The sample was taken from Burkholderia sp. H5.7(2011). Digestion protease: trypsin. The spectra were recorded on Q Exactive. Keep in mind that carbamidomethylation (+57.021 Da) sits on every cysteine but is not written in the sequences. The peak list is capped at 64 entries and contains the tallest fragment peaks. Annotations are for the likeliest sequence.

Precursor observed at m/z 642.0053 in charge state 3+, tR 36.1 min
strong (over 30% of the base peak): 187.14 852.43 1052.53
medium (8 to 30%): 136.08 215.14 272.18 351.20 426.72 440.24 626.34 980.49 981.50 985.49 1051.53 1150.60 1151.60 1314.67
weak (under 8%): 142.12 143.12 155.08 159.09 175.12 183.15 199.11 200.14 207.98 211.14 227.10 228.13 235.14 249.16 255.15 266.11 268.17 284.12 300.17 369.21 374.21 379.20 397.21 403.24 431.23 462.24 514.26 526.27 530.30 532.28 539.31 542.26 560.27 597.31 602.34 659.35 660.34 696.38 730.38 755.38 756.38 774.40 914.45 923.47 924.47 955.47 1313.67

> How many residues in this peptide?
Peptide length = 19 residues.

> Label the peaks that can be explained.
[(136.08, "immonium Y"), (155.08, "int. GP"), (175.12, "y1"), (183.15, "int. PL-CO"), (187.14, "a2"), (199.11, "int. PE-CO"), (211.14, "int. PL"), (215.14, "b2"), (227.10, "int. PE"), (228.13, "int. VAG"), (266.11, "int. EGP-H2O"), (268.17, "int. GPL"), (284.12, "int. EGP"), (374.21, "int. PLY"), (397.21, "int. IEGP"), (426.72, "y8++"), (431.23, "int. GPLY"), (440.24, "y4"), (462.24, "y9++"), (526.27, "y11++"), (539.31, "y5"), (626.34, "y6"), (755.38, "y7"), (774.40, "b7"), (852.43, "y8"), (923.47, "y9"), (924.47, "y9 M+1"), (980.49, "y10"), (981.50, "y10 M+1"), (1051.53, "y11"), (1052.53, "y11 M+1"), (1150.60, "y12"), (1151.60, "b12-H2O"), (1313.67, "y13")]

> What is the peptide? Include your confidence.
TIEGPLYVAGAPESVGHAR
Reliability: 99%

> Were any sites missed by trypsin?
Missed cleavages: none.

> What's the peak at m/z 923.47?
m/z 923.47 is identified as y9, representing the last 9 residues (APESVGHAR), charge 1+.

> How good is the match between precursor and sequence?
Using the theoretical m/z of 642.0023, one obtains an error of +4.7 ppm.